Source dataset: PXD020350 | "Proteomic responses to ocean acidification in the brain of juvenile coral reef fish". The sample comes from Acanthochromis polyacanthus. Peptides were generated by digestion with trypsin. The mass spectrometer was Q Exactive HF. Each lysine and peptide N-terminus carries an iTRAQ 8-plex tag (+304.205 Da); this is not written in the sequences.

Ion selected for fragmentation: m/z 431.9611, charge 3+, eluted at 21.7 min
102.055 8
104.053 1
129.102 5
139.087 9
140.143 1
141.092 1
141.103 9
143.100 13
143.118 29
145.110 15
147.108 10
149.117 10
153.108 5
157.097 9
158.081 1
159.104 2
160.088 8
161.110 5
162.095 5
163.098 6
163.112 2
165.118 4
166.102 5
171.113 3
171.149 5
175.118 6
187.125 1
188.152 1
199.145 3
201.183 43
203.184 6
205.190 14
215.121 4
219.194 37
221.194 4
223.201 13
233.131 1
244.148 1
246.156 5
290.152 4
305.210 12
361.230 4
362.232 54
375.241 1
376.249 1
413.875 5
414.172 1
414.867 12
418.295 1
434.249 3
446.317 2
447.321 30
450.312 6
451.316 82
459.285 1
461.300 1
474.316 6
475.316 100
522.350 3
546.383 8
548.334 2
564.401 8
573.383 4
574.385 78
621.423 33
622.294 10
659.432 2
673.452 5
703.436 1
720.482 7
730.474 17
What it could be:
1) GIVVGIK (99%)
Formula: C46[13C]14H108N14[15N]2O14
Monoisotopic mass: 1292.8641 Da
Mass error: -2.1 ppm
Backbone bonds with an ion: 6 of 6
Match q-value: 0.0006
Source protein: Fructose-bisphosphate aldolase (A0A3Q1ERN4)
Residues: 102-108
Precursor neutral mass: 1292.861 Da
Ion assignments: 129.102 internal VG-CO, 143.118 internal GI-CO, 157.097 internal VG, 171.113 internal GI, 171.149 internal VV-CO, 199.145 internal VV, 305.210 whole tag, 362.232 b(1)+, 447.321 a(2)+, 451.316 y(1)+, 475.316 b(2)+, 564.401 y(2)+, 574.385 b(3)+, 621.423 y(3)+, 673.452 b(4)+, 720.482 y(4)+, 730.474 b(5)+